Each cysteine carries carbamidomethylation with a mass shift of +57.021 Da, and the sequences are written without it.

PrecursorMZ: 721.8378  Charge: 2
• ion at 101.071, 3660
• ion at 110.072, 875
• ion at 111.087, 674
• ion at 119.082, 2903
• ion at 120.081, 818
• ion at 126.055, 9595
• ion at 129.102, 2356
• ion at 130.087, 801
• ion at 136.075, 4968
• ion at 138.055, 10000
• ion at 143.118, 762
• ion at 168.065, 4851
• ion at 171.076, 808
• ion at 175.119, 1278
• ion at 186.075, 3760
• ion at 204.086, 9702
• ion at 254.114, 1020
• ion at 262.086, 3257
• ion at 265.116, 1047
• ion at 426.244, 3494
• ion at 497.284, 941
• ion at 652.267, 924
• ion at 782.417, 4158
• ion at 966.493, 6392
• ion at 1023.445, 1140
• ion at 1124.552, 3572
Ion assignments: 175.12 y1, 262.09 b2, 426.24 y4, 497.28 y5, 782.42 y8, 966.49 y10
Top candidate: TCTNPSPSTAPPGR [strong]
Molecular formula: C58H95N19O22S
Theoretical neutral mass: 1441.6620 Da
Bond coverage: 6 of 13
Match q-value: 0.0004
Precursor neutral mass: 1441.661 Da
Stretches of unproven order: T1-C2, T3-N4, P5-S6, P7-T9, P11-G13

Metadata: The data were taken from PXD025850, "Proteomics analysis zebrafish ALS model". The sample was sourced from Danio rerio. The peptides result from digestion with trypsin. The spectra were recorded on Q Exactive.